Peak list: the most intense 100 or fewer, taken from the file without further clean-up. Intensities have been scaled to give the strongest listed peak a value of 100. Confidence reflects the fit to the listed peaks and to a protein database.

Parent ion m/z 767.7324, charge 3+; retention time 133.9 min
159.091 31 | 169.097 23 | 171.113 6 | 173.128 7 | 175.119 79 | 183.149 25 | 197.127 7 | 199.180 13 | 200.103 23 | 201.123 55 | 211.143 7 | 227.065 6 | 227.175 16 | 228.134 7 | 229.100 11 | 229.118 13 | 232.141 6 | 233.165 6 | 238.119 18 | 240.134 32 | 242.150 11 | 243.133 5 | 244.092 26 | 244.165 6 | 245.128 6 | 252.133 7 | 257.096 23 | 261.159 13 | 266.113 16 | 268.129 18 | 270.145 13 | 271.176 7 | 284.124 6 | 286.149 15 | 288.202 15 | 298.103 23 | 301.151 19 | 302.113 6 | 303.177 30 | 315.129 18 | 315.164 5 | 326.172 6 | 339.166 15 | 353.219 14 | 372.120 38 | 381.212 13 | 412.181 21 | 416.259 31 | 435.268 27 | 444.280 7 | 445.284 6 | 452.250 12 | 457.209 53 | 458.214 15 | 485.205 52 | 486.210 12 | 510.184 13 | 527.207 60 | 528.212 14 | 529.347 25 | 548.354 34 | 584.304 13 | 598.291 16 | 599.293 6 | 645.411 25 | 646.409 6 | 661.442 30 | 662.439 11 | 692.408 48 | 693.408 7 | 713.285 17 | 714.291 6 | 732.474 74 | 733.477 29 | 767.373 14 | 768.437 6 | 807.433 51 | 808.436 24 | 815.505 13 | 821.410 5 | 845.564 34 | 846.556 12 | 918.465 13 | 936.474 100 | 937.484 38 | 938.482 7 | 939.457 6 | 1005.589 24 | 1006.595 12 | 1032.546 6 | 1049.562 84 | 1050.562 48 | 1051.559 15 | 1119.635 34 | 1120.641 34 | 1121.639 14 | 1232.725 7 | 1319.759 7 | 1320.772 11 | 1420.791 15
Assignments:
m/z 175.119: y1
m/z 288.202: y2
m/z 435.268: y3
m/z 548.354: y4
m/z 661.442: y5
m/z 732.474: y6
m/z 845.564: y7
m/z 1005.589: y8
m/z 1119.635: y9
m/z 1232.725: y10
m/z 1319.759: y11
m/z 1420.791: y12
m/z 284.124: b3
m/z 412.181: b4
m/z 527.207: b5
m/z 713.285: b6
m/z 271.176: y2-NH3
m/z 266.113: b3-H2O
m/z 510.184: b5-NH3
m/z 252.133: internal PAT-H2O
m/z 270.145: internal PAT
m/z 301.151: internal TAQ
m/z 315.129: internal AQD
m/z 315.164: internal SLN
m/z 584.304: internal PATSLN
m/z 159.091: imm(W)
m/z 528.212: b5+i
m/z 714.291: b6+i
m/z 733.477: y6+i
m/z 1006.595: y8+i
m/z 1120.641: y9+i
m/z 1121.639: y9+2i
m/z 1320.772: y11+i
Match: (pyro)-QTAQDWPATSLNC(cam)IAILFLR (strong, 90%)
Calculated monoisotopic mass: 2300.1623 Da | Mass error: +5.7 ppm | Explained intensity: 36% | Cleavages seen: 16 of 19 | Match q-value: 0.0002 | Organism: Homo sapiens | Precursor neutral mass: 2300.175 Da | Stretches of unproven order: Q1-A3, P7-A8

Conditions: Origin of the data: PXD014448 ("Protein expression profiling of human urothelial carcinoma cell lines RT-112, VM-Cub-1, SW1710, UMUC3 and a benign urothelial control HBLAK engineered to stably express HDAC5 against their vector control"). Sample: Homo sapiens. Experimental condition: strain: HBLAK; material: cultured cells; genotype: empty vector control; health: benign urothelial; medium: CnT-Prime epithelial culture medium. The digest was prepared with trypsin. Instrument: Q Exactive (fragmentation by HCD).